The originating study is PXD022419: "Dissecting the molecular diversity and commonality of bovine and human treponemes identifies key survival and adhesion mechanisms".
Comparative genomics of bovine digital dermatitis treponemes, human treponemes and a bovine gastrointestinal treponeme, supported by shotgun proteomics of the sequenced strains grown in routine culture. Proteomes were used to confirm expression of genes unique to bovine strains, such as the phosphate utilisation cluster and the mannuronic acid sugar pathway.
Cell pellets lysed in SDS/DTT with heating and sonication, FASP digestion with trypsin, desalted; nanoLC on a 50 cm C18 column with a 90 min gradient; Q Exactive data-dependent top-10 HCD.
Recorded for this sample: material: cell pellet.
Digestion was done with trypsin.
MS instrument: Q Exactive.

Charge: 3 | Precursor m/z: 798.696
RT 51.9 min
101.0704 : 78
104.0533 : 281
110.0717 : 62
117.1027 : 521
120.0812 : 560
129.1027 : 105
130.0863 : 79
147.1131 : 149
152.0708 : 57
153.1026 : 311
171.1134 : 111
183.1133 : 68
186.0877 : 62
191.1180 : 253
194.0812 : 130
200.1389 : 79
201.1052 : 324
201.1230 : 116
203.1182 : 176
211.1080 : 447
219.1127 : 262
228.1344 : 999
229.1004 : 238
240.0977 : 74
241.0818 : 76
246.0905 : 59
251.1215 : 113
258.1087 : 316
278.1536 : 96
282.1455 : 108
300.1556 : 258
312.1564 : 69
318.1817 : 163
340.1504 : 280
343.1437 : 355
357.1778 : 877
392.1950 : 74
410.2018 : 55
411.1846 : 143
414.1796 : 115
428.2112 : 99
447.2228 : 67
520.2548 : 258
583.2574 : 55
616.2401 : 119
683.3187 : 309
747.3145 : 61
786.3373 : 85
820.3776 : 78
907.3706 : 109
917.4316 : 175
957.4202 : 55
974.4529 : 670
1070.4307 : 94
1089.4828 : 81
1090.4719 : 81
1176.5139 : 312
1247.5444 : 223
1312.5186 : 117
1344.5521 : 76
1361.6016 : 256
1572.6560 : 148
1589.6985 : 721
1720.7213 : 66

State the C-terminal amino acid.
Lysine, symbol K.

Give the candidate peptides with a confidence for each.
1. VQEVAFMPMNASDGPHYGANMK, 0.99

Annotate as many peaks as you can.
147.1131 = y1 +K; 278.1536 = y2 +M; 392.1950 = y3 +N; 520.2548 = y5 +GA; 683.3187 = y6 +Y; 820.3776 = y7 +H; 917.4316 = y8 +P; 974.4529 = y9 +G; 1089.4828 = y10 +D; 1176.5139 = y11 +S; 1247.5444 = y12 +A; 1361.6016 = y13 +N; 1589.6985 = y15 +PM; 1720.7213 = y16 +M; 228.1344 = b2 +VQ; 357.1778 = b3 +E; 129.1027 = y1-H2O; 130.0863 = y1-NH3; 957.4202 = y9-NH3; 1572.6560 = y15-NH3; 786.3373 = y15-H2O²⁺; 211.1080 = b2-NH3; 340.1504 = b3-NH3; 200.1389 = a2; 171.1134 = int. VA; 186.0877 = int. NA; 191.1180 = int. AF-CO; 201.1052 = int. MP-CO; 219.1127 = int. AF; 229.1004 = int. MP; 240.0977 = int. QE-H2O; 246.0905 = int. MN; 258.1087 = int. QE; 282.1455 = int. EVA-H2O; 300.1556 = int. EVA; 318.1817 = int. VAF; 343.1437 = int. PMN; 414.1796 = int. PMNA; 428.2112 = int. QEVA; 447.2228 = int. EVAF; 616.2401 = int. PMNASD; 101.0704 = imm(Q); 104.0533 = imm(M); 110.0717 = imm(H); 120.0812 = imm(F)